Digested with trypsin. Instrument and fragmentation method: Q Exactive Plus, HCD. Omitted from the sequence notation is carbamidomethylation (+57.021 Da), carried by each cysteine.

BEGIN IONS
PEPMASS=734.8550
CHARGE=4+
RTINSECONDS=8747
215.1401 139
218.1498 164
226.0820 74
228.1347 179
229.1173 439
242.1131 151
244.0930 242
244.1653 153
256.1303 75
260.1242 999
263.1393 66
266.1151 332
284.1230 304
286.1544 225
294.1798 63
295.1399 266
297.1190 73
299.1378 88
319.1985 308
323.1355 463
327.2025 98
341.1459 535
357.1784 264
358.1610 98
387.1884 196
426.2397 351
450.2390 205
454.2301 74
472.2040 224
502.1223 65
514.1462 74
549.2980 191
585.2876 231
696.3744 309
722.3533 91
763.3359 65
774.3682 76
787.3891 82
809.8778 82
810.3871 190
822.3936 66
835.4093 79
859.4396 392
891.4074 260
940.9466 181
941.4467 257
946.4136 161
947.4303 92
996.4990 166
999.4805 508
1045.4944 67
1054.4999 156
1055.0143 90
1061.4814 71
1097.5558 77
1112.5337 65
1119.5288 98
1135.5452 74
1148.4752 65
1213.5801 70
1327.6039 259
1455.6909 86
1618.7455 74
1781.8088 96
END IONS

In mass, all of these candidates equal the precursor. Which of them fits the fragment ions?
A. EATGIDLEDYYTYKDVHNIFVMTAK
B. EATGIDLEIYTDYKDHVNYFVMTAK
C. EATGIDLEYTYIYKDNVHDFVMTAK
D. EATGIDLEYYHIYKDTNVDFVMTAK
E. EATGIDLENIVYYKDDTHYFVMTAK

(E)

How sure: confident, 99%
Peak assignments:
- y2, 218.15
- b3-H2O, 284.12
- y3, 319.20
- int NIV, 327.20
- b4-H2O, 341.15
- int LEN, 357.18
- int DLE, 358.16
- int TGID, 387.19
- y4, 450.24
- b5-H2O, 454.23
- int DLEN, 472.20
- y5, 549.30
- y6, 696.37
- y13(2+), 809.88
- y20(3+), 822.39
- y7, 859.44
- y14(2+), 891.41
- y15(2+), 940.95
- y15(2+) M+1, 941.45
- y8, 996.50
- y17-H2O(2+), 1045.49
- y17(2+), 1054.50
- y9, 1097.56
- y11, 1327.60
- y12, 1455.69
- y13, 1618.75
- y14, 1781.81